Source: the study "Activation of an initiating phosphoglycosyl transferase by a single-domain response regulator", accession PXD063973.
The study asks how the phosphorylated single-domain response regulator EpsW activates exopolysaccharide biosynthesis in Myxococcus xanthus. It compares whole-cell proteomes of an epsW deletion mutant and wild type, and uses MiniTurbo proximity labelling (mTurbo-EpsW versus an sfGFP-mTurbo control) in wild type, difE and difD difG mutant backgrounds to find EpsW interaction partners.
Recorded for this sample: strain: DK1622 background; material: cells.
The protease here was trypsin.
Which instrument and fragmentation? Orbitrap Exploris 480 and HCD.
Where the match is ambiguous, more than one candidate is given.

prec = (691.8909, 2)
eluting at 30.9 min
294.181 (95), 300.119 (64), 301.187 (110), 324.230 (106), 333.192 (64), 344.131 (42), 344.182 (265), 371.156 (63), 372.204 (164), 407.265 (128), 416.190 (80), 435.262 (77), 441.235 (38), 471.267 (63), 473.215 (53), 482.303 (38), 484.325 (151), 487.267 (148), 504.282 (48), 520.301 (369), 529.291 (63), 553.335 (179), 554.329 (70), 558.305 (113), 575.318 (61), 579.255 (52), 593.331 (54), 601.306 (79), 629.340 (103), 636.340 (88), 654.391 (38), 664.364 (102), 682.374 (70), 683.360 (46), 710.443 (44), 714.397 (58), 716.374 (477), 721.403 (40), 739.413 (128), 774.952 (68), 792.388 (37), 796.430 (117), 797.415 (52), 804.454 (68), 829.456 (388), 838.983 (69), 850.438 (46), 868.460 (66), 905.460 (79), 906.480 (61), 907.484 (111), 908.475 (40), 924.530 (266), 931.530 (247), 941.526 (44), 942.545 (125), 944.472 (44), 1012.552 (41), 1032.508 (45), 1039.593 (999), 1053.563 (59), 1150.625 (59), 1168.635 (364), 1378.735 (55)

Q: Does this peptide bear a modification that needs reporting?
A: No.

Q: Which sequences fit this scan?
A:
- TIEPIISAAWGKP (prob. 90%)

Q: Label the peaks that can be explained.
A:
- 301.187: y3
- 487.267: y4
- 558.305: y5
- 629.340: y6
- 716.374: y7
- 829.456: y8
- 942.545: y9
- 1039.593: y10
- 520.301: y10 2+
- 1168.635: y11
- 344.182: b3
- 441.235: b4
- 924.530: y9-H2O
- 1150.625: y11-H2O
- 324.230: internal-PII
- 372.204: internal-WGK
- 416.190: internal-SAAW
- 553.335: internal-PIISAA